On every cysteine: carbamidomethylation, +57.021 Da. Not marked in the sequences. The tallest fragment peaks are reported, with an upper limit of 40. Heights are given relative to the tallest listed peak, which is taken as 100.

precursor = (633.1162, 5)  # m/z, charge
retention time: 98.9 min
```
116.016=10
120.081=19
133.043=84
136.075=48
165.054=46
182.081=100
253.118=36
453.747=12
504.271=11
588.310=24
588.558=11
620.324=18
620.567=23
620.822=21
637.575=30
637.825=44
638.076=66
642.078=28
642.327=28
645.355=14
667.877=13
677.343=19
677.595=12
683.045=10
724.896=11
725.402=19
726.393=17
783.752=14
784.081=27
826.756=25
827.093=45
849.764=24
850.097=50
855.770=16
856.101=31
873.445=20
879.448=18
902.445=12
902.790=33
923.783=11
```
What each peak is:
ion	m/z
y1	182.081
y2	253.118
b8(2+)	453.747
b9(2+)	504.271
b12(2+)	667.877
b13(2+)	724.896
b19(3+)	726.393
b21(3+)	783.752
b22(3+)	826.756
b23(3+)	855.770
b24(3+)	879.448
imm C(cam)	133.043
imm Y	136.075
b21(3+) M+1	784.081
b22(3+) M+1	827.093
b23(3+) M+1	856.101
Putative peptide: SRNSKPVHTTILNPHIHLMGDESACIAY
Confidence: very likely, 90%
Modifications: only the fixed ones
Molecular formula: C136H217N41O42S2
Monoisotopic mass: 3160.5546 Da
Matched intensity: 46%
Bonds covered: 11 of 27
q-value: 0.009
Species: Homo sapiens
Precursor neutral mass: 3160.545 Da

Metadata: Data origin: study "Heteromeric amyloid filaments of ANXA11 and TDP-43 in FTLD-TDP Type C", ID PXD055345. The sample was prepared from Homo sapiens. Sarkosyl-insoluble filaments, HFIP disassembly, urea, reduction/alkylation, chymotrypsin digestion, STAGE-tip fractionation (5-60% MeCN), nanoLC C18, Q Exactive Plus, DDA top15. Sample details: material: prefrontal cortex, sarkosyl-insoluble filament extract; clinical group: FTLD-TDP type C; extract: sarkosyl-insoluble, chymotrypsin digest; fraction: 5. Peptides were produced with chymotrypsin as the protease. Spectra were acquired by HCD fragmentation; the instrument was Q Exactive Plus.